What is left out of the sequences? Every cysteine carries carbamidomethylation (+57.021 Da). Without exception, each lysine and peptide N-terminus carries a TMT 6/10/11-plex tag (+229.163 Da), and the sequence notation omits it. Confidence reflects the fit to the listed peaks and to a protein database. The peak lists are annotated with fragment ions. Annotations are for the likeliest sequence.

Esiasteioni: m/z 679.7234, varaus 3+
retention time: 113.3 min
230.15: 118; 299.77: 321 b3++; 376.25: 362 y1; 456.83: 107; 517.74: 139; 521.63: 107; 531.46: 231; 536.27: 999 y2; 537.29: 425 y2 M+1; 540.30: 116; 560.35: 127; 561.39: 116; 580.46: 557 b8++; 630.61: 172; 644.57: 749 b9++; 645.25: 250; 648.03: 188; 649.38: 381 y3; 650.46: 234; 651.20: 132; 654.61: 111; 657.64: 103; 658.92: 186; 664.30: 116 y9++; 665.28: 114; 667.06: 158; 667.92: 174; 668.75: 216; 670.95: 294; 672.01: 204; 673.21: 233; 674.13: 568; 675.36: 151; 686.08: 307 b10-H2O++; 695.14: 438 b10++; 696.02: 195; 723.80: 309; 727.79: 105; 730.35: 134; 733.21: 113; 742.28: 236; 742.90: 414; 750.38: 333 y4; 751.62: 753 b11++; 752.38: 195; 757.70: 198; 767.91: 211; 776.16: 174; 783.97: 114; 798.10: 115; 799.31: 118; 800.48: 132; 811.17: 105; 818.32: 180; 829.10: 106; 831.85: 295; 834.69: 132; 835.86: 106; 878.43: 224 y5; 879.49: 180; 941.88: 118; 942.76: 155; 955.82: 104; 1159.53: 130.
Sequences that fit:
  RPDLVSYVQTLCK 99%
Calculated monoisotopic mass: 2036.1494 Da
Intensity explained: 40%
Bonds covered: 7 of 12
Protein: Neurogenic differentiation factor 2 (NEUROD2, Q15784)
Observed mass: 2036.148 Da

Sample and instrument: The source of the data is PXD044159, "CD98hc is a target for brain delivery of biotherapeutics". Organism(s): Homo sapiens. The protease used was trypsin. Instrument: Orbitrap Fusion, CID. Expect fragment mass errors of up to 0.5 m/z.